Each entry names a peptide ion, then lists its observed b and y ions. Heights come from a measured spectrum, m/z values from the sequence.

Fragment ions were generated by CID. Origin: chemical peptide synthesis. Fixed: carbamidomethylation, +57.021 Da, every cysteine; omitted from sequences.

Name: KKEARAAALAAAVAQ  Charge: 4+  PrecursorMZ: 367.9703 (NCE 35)
```text
129.102 <1> (b2++)
129.418 <1> (b3+++)
147.076 <8> (y1)
153.097 <1> (b4+++)
193.624 <1> (b3++)
205.131 <1> (b5+++)
218.114 <7> (y2)
229.142 <1> (b4++)
257.197 <2> (b2)
276.168 <1> (b8+++)
307.193 <1> (b5++)
313.863 <10> (b9+++)
317.182 <6> (y3)
337.542 <43> (b10+++)
361.221 <2> (b11+++)
378.230 <1> (b7++)
384.900 <16> (b12+++)
388.219 <18> (y4)
413.748 <15> (b8++)
417.923 <24> (b13+++)
441.602 <37> (b14+++)
447.593 <2> (y14+++)
457.277 <1> (b4)
459.256 <27> (y5)
470.290 <100> (b9++)
505.809 <60> (b10++)
506.799 <49> (y11++)
530.293 <6> (y6)
541.327 <17> (b11++)
542.317 <3> (y12++)
576.846 <30> (b12++)
606.838 <1> (y13++)
626.380 <15> (b13++)
643.377 <1> (y7)
661.899 <3> (b14++)
684.415 <1> (b6)
714.414 <1> (y8)
755.452 <1> (b7)
826.489 <1> (b8)
856.489 <1> (y10)
939.573 <1> (b9)
1010.611 <1> (b10)
1152.685 <1> (b12)
```

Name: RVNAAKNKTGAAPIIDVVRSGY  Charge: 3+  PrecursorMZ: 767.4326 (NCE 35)
```text
239.103 <1> (y2)
256.177 <1> (b2)
256.651 <1> (b5++)
291.156 <1> (y5++)
326.135 <1> (y3)
370.220 <2> (b3)
377.720 <1> (b7++)
398.203 <1> (y7++)
441.767 <14> (b8++)
454.745 <1> (y8++)
482.236 <5> (y4)
492.291 <6> (b9++)
511.287 <2> (y9++)
512.294 <9> (b5)
520.802 <3> (b10++)
556.320 <19> (b11++)
559.814 <8> (y10++)
581.304 <8> (y5)
591.839 <83> (b12++)
595.332 <2> (y11++)
640.365 <17> (b13++)
640.389 <17> (b6)
659.362 <7> (y13++)
680.373 <18> (y6)
696.907 <19> (b14++)
709.886 <1> (y14++)
753.449 <15> (b15++)
754.432 <7> (b7)
795.400 <16> (y7)
810.963 <20> (b16++)
830.954 <3> (y16++)
860.497 <6> (b17++)
882.527 <6> (b8)
895.002 <1> (y17++)
908.484 <20> (y8)
930.521 <1> (y18++)
983.574 <2> (b9)
988.082 <2> (b19++)
1021.568 <6> (y9)
1031.598 <1> (b20++)
1040.596 <1> (b10)
1060.108 <4> (b21++)
1072.595 <2> (y21++)
1111.633 <3> (b11)
1118.620 <100> (y10)
1182.670 <13> (b12)
1189.658 <13> (y11)
1260.695 <4> (y12)
1279.723 <1> (b13)
1317.716 <12> (y13)
1392.807 <1> (b14)
1418.764 <7> (y14)
1546.859 <1> (y15)
```

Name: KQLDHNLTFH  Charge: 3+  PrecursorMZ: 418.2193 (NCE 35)
```text
129.084 <33> (b2++)
152.076 <1> (y2++)
156.077 <95> (y1)
185.626 <1> (b3++)
202.600 <1> (y3++)
243.140 <2> (b4++)
257.161 <4> (b2)
259.142 <3> (y4++)
303.145 <93> (y2)
311.669 <84> (b5++)
316.164 <11> (y5++)
384.693 <64> (y6++)
404.193 <88> (y3)
425.233 <48> (b7++)
442.206 <15> (y7++)
475.756 <17> (b8++)
485.272 <42> (b4)
498.749 <61> (y8++)
517.277 <95> (y4)
549.291 <47> (b9++)
562.778 <100> (y9++)
622.331 <29> (b5)
631.320 <90> (y5)
736.374 <3> (b6)
768.379 <4> (y6)
849.458 <1> (b7)
883.406 <5> (y7)
950.505 <1> (b8)
996.490 <1> (y8)
```